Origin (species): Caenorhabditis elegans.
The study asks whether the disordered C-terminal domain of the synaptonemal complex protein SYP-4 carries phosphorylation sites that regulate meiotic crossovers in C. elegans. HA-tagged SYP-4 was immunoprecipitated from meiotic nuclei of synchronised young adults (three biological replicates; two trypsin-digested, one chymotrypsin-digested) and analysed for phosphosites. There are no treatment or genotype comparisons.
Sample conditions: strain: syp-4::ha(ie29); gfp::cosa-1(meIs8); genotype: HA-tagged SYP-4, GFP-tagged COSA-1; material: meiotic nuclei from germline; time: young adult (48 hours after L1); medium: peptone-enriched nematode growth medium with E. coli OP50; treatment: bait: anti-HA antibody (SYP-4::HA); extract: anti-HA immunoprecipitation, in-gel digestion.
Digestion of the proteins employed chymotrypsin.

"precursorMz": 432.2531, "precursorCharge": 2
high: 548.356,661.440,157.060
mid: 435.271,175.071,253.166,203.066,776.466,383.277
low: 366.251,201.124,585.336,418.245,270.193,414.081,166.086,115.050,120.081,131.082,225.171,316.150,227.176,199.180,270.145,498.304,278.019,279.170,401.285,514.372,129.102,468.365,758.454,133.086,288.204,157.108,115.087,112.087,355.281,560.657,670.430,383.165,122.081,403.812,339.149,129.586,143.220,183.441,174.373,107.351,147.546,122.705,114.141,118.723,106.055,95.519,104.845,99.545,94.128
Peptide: SDLLRIF
How sure: 99%
Mods: none
Molecular formula: C40H66N10O11
Calculated mass: 862.4913 Da
Mass error: +0.5 ppm
Intensity explained: 64%
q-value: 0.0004
Precursor neutral mass: 862.492 Da
Fragment ions:
immonium R-NH3: 112.087
immonium F: 120.081
y1: 166.086
a2: 175.071
int LL-CO: 199.180
b2: 203.066
int LL: 227.176
int LR: 270.193
y2: 279.170
b3: 316.150
int LLR: 383.277
y3-NH3: 418.245
y3: 435.271
int DLLR: 498.304
y4: 548.356
b5: 585.336
y5: 661.440
y6-H2O: 758.454
y6: 776.466